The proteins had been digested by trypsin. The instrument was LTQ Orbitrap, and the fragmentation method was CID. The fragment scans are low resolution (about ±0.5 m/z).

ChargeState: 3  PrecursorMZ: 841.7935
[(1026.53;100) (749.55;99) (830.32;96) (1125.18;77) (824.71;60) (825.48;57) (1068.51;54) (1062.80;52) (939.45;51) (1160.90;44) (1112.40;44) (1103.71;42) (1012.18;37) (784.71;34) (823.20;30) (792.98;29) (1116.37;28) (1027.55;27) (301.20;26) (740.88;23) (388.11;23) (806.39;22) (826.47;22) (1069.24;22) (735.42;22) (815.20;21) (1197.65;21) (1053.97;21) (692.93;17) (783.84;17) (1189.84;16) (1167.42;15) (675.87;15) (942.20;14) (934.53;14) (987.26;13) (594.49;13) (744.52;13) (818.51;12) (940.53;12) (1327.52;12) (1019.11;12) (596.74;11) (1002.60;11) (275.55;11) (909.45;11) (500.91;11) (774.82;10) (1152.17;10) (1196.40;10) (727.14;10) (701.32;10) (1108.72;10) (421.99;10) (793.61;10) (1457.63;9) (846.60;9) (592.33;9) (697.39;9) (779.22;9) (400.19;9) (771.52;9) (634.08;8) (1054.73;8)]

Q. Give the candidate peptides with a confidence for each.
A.
#1 YHVSVDKIAEANGLSNPNLIIAGK - high, 99%

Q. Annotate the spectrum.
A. 301.20 b2, 388.11 y4, 400.19 b3, 692.93 b13^2+, 701.32 b6, 749.55 b14^2+, 783.84 b15-18^2+, 792.98 b15^2+, 939.45 y9, 940.53 y9 iso1, 1012.18 b19^2+, 1019.11 y20^2+, 1026.53 y10, 1027.55 y10 iso1, 1062.80 y21^2+, 1068.51 b20^2+, 1112.40 y22^2+, 1125.18 b21^2+, 1160.90 b22^2+, 1196.40 y12 or b11-17, 1327.52 b12

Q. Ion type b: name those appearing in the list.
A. b2, b3, b6, b12, b13, b14, b15, b19, b20, b21 and b22.

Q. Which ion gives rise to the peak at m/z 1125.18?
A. mz=1125.18; ion=b21^2+; description=the first 21 residues (YHVSVDKIAEANGLSNPNLII), charge 2+